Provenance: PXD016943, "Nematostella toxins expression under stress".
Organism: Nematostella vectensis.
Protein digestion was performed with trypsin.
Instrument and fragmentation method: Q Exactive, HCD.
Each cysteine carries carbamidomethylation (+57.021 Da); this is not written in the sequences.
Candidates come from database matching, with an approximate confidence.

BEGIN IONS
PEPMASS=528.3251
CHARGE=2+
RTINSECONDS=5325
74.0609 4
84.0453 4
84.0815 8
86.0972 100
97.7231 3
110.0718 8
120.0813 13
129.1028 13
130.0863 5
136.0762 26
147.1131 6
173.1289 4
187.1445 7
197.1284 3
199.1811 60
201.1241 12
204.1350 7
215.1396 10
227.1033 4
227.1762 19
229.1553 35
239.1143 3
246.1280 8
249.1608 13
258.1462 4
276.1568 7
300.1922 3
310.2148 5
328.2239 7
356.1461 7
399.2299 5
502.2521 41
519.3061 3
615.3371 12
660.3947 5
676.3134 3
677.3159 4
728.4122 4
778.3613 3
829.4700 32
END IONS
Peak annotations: 147.1131 is y1, 276.1568 is y2, 502.2521 is y4, 615.3371 is y5, 829.4700 is y7, 227.1762 is b2, 328.2239 is b3, 129.1028 is y1-H2O, 130.0863 is y1-NH3, 258.1462 is y2-H2O, 310.2148 is b3-H2O, 199.1811 is a2, 187.1445 is internal-IT-CO, 197.1284 is internal-IT-H2O, 215.1396 is internal-IT, 227.1033 is internal-PE, 356.1461 is internal-PEE, 74.0609 is imm(T), 84.0453 is imm(E-H2O), 84.0815 is imm(K-NH3), 86.0972 is imm(L/I)
Best hit: LITLLPEEK
Probability correct: 99%
Also possible: none close
Calculated monoisotopic mass: 1054.6274 Da; Precursor mass error: +7.8 ppm; Matched intensity: 69%; Backbone bonds with an ion: 6 of 8; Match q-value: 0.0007; Measured neutral mass: 1054.636 Da; Order not fixed by the main ion series: P6-E7